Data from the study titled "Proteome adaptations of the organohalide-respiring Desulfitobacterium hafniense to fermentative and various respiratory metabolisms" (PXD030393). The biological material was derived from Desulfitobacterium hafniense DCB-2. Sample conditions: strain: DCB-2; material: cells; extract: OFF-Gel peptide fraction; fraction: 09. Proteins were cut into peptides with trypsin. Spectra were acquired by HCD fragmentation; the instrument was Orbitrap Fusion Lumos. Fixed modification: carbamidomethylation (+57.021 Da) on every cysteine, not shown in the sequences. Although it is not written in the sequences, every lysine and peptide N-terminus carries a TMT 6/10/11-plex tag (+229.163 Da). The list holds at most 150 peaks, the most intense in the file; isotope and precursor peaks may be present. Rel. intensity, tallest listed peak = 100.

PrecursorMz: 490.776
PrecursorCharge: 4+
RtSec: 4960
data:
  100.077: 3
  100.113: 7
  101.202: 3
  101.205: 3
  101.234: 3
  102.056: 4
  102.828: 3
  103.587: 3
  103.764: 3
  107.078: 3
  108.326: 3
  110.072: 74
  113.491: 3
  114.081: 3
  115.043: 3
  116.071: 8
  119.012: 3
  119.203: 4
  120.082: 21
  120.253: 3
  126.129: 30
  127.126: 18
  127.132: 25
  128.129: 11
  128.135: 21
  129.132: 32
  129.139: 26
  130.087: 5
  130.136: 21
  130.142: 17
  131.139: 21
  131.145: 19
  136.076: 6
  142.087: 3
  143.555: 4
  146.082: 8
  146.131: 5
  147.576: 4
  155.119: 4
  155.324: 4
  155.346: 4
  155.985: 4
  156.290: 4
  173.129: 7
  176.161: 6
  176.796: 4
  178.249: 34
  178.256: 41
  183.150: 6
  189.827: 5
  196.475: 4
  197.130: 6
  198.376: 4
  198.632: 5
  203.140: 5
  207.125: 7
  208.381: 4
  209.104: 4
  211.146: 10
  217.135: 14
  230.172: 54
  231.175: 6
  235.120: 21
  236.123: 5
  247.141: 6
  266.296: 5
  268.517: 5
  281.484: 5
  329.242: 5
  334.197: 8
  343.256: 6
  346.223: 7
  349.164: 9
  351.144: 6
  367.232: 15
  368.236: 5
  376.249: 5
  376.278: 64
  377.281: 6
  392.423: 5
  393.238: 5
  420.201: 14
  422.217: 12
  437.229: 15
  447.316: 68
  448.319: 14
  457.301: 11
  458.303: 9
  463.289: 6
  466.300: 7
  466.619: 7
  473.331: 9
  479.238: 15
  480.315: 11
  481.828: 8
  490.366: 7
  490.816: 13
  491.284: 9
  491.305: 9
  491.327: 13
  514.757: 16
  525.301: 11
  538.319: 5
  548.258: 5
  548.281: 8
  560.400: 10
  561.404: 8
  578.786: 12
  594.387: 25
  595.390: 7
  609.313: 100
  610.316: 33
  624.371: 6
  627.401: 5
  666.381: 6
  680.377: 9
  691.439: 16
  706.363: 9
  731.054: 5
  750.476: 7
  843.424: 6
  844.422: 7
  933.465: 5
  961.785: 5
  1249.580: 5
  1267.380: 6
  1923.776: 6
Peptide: YTDPHNAQLPFAK
Probability correct: 0.99
Close rivals: n/a
PTMs: only the fixed ones
Elemental formula: C85[13C]8H140N20[15N]2O24
Bond coverage: 11 of 12
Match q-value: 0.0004
From protein: Leucine--tRNA ligase (leuS, B8FUR3)
Protein's organism: Desulfitobacterium hafniense
Neutral mass: 1959.075 Da
Order not shown by the fragments: T2-D3
Ions assigned: 110.07: imm H | 120.08: imm F | 126.13: tag reporter | 127.13: tag reporter | 127.13: tag reporter | 128.13: tag reporter | 128.14: tag reporter | 129.13: tag reporter | 129.14: tag reporter | 130.14: tag reporter | 130.14: tag reporter | 131.14: tag reporter | 131.15: tag reporter | 136.08: imm Y | 183.15: int(LP-CO) | 207.13: int(PH-CO) | 211.15: int(LP) | 230.17: whole tag | 231.18: whole tag M+1 | 235.12: int(PH) | 236.12: int(PH) M+1 | 346.22: y4^2 | 349.16: int(PHN) | 376.28: y1 | 377.28: y1 M+1 | 393.24: b1 | 420.20: int(PHNA) | 422.22: b5^2 | 447.32: y2 | 448.32: y2 M+1 | 479.24: b6^2 | 514.76: b7^2 | 548.26: int(PHNAQ) | 578.79: b8^2 | 594.39: y3 | 595.39: y3 M+1 | 609.31: b3 | 610.32: b3 M+1 | 691.44: y4 | 706.36: b4 | 843.42: b5 | 844.42: b5 M+1